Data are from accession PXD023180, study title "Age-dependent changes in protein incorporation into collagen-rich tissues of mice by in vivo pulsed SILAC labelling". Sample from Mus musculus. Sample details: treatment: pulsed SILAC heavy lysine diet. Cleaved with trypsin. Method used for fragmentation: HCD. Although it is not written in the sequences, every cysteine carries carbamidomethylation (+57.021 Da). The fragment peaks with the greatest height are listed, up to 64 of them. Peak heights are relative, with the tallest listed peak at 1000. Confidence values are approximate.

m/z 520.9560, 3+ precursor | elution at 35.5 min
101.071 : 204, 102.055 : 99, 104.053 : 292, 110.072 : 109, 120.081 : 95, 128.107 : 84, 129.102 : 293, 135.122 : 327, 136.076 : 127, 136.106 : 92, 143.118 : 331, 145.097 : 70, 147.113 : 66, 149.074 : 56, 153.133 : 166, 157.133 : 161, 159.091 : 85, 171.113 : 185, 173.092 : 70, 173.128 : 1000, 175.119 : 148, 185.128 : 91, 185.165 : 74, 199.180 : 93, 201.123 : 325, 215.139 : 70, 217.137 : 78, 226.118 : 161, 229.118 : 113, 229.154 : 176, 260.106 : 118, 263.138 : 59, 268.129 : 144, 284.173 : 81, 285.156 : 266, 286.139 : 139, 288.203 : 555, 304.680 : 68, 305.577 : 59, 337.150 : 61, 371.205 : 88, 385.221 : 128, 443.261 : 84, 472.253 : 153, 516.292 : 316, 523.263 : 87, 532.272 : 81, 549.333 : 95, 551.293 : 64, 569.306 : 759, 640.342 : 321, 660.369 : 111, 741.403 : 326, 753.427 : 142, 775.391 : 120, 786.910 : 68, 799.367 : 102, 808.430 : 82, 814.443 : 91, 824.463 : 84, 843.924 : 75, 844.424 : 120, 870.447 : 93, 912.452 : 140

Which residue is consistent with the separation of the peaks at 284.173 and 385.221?
It works out to 101.048, which fits threonine (T) (residue mass 101.048).

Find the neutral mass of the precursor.
A neutral mass of 1559.846 Da follows from (m/z − 1.00728) × 3.

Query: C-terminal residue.
K = lysine.

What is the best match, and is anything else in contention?
1. MQK(+6)EITALAPSTMK(+6), 99%

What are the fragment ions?
101.071 → imm(Q)
102.055 → imm(E)
104.053 → imm(M)
135.122 → y1-H2O
136.106 → y1-NH3
153.133 → y1
260.106 → b2
268.129 → PST-H2O internal
284.173 → y2
285.156 → y5++
286.139 → PST internal
385.221 → y3
472.253 → y4
523.263 → b4
551.293 → y5-H2O
569.306 → y5
640.342 → y6
753.427 → y7
808.430 → b7
824.463 → y8

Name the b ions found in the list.
b2, b4 and b7.

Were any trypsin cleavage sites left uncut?
Missed cleavages: none.

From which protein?
Actin, cytoplasmic 2 (Actg1, P63260), residues 313 to 326; it is shared, with other genes numbering 5.

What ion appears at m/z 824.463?
Assignment for m/z 824.463: y8, i.e. the last 8 residues (ALAPSTMK), charge 1+.